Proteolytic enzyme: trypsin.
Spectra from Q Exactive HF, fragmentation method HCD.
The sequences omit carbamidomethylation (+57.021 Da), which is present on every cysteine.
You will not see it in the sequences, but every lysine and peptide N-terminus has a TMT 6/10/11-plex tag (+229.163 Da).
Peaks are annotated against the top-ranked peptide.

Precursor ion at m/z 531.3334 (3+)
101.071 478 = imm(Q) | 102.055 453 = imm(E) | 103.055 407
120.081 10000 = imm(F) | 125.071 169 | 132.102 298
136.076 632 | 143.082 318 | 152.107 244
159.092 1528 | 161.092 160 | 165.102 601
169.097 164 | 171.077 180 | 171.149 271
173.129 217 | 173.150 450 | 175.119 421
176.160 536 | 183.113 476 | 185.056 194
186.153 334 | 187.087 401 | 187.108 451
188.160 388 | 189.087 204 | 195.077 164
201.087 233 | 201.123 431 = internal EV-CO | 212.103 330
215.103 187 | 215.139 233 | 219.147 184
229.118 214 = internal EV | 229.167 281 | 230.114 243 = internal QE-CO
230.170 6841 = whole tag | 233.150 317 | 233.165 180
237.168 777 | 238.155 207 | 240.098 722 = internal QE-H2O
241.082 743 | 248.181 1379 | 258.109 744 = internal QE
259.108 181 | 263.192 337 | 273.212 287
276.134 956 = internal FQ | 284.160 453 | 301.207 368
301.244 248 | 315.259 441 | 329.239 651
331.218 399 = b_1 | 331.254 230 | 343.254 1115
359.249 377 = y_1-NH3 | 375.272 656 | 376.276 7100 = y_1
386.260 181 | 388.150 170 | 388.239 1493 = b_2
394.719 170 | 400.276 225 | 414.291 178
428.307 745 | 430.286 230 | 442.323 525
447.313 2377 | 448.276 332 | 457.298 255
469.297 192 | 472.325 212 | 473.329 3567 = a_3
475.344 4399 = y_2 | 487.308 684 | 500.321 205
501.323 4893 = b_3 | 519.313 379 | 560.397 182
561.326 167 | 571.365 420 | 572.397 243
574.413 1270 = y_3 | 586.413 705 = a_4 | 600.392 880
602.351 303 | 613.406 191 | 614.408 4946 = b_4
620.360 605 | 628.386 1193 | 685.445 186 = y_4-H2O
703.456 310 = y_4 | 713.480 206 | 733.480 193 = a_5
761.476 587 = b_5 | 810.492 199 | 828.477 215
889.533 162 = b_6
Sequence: TGLLFQEVVK
ID confidence: near certain, 99%
Mods: only the fixed ones | Chemical formula: C69[13C]8H128N14[15N]2O19 | Calculated monoisotopic mass: 1590.9751 Da | Error: +2.1 ppm | Matched intensity: 62% | Bonds covered: 9 of 9 | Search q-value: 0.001 | Neutral mass: 1590.978 Da